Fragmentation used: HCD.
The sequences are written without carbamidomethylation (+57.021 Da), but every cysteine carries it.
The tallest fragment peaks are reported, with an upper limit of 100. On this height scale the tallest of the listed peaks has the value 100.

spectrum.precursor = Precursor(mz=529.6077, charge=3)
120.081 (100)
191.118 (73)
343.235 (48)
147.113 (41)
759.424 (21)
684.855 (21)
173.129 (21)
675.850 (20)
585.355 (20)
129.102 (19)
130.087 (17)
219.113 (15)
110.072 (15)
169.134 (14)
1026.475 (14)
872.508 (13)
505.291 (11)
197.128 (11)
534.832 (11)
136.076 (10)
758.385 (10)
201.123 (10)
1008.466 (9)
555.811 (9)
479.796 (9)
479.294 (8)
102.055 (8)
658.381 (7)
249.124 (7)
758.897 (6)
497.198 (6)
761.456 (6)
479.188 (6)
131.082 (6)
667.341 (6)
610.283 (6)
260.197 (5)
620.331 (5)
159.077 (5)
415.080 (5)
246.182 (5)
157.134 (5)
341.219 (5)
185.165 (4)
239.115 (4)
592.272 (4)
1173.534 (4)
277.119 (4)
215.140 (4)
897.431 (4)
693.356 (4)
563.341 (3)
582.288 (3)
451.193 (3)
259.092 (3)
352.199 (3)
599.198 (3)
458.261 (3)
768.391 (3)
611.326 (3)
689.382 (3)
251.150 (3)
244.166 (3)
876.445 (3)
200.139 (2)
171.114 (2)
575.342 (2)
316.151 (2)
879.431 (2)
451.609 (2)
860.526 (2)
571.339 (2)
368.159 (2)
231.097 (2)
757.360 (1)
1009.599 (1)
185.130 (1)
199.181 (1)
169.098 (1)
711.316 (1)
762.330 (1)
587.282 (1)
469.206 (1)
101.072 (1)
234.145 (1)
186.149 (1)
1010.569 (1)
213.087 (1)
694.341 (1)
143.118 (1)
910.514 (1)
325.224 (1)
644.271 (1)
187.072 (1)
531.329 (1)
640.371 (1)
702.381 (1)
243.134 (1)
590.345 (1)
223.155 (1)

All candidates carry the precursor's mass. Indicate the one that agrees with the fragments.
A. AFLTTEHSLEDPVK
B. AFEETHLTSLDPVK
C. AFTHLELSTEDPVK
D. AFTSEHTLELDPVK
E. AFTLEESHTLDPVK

Best fit: B
b and y ion matches: 7 for A, 14 for B, 7 for C, 8 for D and 8 for E.

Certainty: high
Assigned peaks:
| m/z | ion |
|---|---|
| 120.081 | imm F |
| 191.118 | a(2)+ |
| 343.235 | y(3)+ |
| 147.113 | y(1)+ |
| 759.424 | y(7)+ |
| 684.855 | y(12)++ |
| 173.129 | int. SL-CO |
| 675.850 | y(12)-H2O++ |
| 129.102 | y(1)-H2O+ |
| 130.087 | y(1)-NH3+ |
| 219.113 | b(2)+ |
| 110.072 | imm H |
| 169.134 | int. PV-CO |
| 872.508 | y(8)+ |
| 505.291 | y(9)++ |
| 197.128 | int. PV |
| 758.385 | y(13)++ |
| 201.123 | int. SL |
| 555.811 | y(10)++ |
| 102.055 | imm E |
| 658.381 | y(6)+ |
| 249.124 | int. FE-CO |
| 497.198 | int. EETH |
| 620.331 | y(11)++ |
| 246.182 | y(2)+ |
| 239.115 | int. TH |
| 277.119 | int. FE |
| 215.140 | int. LT |
| 259.092 | int. EE |
| 352.199 | int. THL |
| 458.261 | y(4)+ |
| 611.326 | y(11)-H2O++ |
| 251.150 | int. HL |
| 316.151 | int. SLD |
| 571.339 | y(5)+ |
| 368.159 | int. ETH |
| 231.097 | int. ET |
| 213.087 | int. DP |
| 325.224 | y(3)-H2O+ |
| 640.371 | y(6)-H2O+ |
| 223.155 | int. HL-CO |